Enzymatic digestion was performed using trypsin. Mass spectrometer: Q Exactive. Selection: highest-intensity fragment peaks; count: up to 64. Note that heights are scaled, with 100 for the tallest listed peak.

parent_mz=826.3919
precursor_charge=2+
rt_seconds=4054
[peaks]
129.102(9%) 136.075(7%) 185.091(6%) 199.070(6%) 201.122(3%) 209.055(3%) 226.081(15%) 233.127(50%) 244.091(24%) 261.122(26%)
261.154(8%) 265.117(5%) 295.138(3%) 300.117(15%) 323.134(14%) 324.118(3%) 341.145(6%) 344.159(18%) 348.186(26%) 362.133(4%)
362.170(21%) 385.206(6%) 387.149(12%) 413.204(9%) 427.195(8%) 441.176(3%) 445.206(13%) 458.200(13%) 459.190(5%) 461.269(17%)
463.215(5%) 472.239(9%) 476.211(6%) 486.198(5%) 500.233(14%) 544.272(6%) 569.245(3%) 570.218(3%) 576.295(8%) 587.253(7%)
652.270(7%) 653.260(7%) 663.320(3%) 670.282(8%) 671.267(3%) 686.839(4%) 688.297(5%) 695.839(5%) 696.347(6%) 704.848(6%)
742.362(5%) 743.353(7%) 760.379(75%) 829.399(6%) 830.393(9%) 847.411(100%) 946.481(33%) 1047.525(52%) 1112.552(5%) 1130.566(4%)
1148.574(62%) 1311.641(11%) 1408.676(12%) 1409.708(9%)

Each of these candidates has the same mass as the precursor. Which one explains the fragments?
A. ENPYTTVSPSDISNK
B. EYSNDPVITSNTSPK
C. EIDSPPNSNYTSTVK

ENPYTTVSPSDISNK, option A.

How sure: very strong
Fragment annotation: 261.154 is y2+; 348.186 is y3+; 461.269 is y4+; 576.295 is y5+; 760.379 is y7+; 847.411 is y8+; 946.481 is y9+; 1047.525 is y10+; 1148.574 is y11+; 1311.641 is y12+; 1408.676 is y13+; 704.848 is y13++; 244.091 is b2+; 341.145 is b3+; 129.102 is y1-H2O+; 742.362 is y7-H2O+; 743.353 is y7-NH3+; 829.399 is y8-H2O+; 1130.566 is y11-H2O+; 695.839 is y13-H2O++; 226.081 is b2-H2O+; 323.134 is b3-H2O+; 324.118 is b3-NH3+; 486.198 is b4-H2O+; 688.297 is b6-H2O+; 185.091 is internal-SP; 201.122 is internal-TV; 233.127 is internal-PY-CO; 261.122 is internal-PY; 265.117 is internal-YT; 300.117 is internal-PSD; 344.159 is internal-PYT-H2O; 362.170 is internal-PYT; 385.206 is internal-TVSP; 387.149 is internal-SPSD; 413.204 is internal-PSDI; 463.215 is internal-PYTT; 476.211 is internal-NPYT; 500.233 is internal-PSDIS; 136.075 is imm Y; 696.347 is y13-H2O++ isotope